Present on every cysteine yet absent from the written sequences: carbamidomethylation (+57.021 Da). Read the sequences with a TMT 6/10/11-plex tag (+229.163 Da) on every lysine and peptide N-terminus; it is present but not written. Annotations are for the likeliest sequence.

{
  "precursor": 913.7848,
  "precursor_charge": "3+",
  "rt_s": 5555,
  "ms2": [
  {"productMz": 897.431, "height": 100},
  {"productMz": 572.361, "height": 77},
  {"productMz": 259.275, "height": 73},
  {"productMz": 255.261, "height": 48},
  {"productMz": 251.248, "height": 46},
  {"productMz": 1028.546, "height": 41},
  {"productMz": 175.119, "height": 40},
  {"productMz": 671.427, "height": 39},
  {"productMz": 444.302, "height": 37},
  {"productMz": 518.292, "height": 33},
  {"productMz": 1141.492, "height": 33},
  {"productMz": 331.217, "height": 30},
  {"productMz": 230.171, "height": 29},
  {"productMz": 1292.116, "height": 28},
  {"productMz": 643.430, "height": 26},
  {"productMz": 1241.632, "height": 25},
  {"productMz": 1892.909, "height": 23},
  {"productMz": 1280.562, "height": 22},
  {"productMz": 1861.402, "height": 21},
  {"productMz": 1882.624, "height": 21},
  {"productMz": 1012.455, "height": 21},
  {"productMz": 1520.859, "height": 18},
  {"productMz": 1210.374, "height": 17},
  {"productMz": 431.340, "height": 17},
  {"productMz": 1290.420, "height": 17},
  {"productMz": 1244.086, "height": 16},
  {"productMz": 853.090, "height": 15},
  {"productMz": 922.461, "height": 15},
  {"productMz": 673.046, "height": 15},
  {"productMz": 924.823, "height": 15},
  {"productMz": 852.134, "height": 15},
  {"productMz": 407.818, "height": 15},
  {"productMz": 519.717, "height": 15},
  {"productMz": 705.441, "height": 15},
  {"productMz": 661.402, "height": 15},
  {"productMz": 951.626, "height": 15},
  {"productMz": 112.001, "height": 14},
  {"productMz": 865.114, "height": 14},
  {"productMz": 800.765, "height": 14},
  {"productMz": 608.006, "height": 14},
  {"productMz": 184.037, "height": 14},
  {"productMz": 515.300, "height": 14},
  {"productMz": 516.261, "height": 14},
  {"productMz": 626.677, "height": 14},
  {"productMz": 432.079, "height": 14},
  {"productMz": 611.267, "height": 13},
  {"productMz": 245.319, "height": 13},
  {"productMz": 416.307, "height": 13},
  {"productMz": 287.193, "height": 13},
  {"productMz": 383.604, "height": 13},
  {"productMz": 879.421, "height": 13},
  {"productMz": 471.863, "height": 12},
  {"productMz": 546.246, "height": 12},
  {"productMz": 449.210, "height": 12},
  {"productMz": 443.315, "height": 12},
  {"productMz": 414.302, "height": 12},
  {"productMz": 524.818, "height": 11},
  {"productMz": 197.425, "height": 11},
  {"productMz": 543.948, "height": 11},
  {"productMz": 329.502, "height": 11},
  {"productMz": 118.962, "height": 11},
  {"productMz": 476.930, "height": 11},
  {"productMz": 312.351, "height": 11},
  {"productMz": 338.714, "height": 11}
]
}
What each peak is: [(175.119, "y1"), (518.292, "y4"), (897.431, "y7"), (1012.455, "y8"), (1141.492, "y9"), (331.217, "b1"), (444.302, "b2"), (572.361, "b3"), (671.427, "b4"), (1028.546, "b7"), (879.421, "y7-H2O"), (1280.562, "y10-NH3"), (416.307, "a2"), (643.430, "a4"), (230.171, "whole tag")]
Best candidate: TLQVQNDQASQREDSYEETIR
Match probability: 0.99
Mods: only the fixed ones | Elemental formula: C110[13C]4H184N33[15N]O44 | Intensity explained: 39% | Observed mass: 2738.333 Da

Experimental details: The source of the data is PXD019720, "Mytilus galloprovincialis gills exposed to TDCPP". Organism: Mytilus galloprovincialis. Recorded for this sample: run type: fraction series; material: gills; mixed conditions: control, solvent control (acetone) and TDCPP 10 µg/L at 7 and 28 days; extract: high pH reversed-phase peptide fraction; fraction: fraction 2. The digestion used trypsin. Run on LTQ Orbitrap Elite.